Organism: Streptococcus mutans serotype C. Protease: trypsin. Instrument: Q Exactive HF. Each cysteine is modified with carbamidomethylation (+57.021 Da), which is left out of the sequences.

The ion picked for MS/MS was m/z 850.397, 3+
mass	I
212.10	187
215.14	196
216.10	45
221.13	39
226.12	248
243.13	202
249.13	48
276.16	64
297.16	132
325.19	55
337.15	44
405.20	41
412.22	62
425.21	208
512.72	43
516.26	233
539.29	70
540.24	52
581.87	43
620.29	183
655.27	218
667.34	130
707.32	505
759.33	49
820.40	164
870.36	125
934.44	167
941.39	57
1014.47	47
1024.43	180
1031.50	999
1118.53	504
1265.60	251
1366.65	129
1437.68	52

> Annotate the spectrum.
{"int PN": 212.10, "a2": 215.14, "int SQ": 216.10, "int PQ": 226.12, "b2": 243.13, "y2": 276.16, "int PQA": 297.16, "int PNI": 325.19, "y3": 405.20, "int SPNI": 412.22, "int PQAQ": 425.21, "y9^2+": 516.26, "b5": 539.29, "y5": 620.29, "int PQAQDD": 655.27, "b6": 667.34, "y6": 707.32, "y7": 820.40, "y8": 934.44, "y9-NH3": 1014.47, "y9": 1031.50, "y10": 1118.53, "y11": 1265.60, "y12": 1366.65, "y13": 1437.68}

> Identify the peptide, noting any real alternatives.
IEPQAQDDSQATFSPNISSQEEK
Confidence in the match: 90%
Not ruled out: none found

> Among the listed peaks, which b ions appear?
b2, b5 and b6.

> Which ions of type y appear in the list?
y2, y3, y5, y6, y7, y8, y9, y10, y11, y12 and y13.